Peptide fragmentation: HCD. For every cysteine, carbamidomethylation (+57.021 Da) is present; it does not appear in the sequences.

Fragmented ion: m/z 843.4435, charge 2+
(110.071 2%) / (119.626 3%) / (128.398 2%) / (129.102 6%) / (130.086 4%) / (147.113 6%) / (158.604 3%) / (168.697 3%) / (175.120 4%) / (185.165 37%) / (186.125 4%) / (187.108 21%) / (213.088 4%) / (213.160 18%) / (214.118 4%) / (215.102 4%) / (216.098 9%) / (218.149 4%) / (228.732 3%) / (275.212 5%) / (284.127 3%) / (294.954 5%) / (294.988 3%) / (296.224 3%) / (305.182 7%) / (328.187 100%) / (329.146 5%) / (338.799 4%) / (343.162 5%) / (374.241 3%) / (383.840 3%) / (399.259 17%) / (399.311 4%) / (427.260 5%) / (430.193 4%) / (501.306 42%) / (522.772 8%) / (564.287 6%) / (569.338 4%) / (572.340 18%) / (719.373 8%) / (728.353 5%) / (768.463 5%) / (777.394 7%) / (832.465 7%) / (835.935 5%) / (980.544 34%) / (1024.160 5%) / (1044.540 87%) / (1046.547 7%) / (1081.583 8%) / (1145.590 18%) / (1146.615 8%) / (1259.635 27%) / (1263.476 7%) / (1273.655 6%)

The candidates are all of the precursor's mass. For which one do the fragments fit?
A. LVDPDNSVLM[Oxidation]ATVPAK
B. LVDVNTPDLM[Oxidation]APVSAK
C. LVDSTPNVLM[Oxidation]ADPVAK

It is B, LVDVNTPDLM[Oxidation]APVSAK.

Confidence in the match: secure, 99%
Interpreted peaks: 328.187 is b3, 1044.540 is y10, 501.306 is y5, 185.165 is a2, 980.544 is y10-CH4SO, 1259.635 is y12, 187.108 is int VS, 213.160 is b2, 1145.590 is y11, 572.340 is y6, 399.259 is a4, 216.098 is int NT, 719.373 is y7, 522.772 is y10^2, 1081.583 is y11-CH4SO, 305.182 is y3, 832.465 is y8, 129.102 is y1-H2O, 564.287 is y11-H2O^2, 147.113 is y1, 768.463 is y8-CH4SO, 728.353 is y14-H2O^2, 329.146 is int DVN, 427.260 is b4, 430.193 is int DVNT, 215.102 is int VD, 130.086 is y1-NH3, 213.088 is int PD, 218.149 is y2, 214.118 is int VN, 186.125 is int VN-CO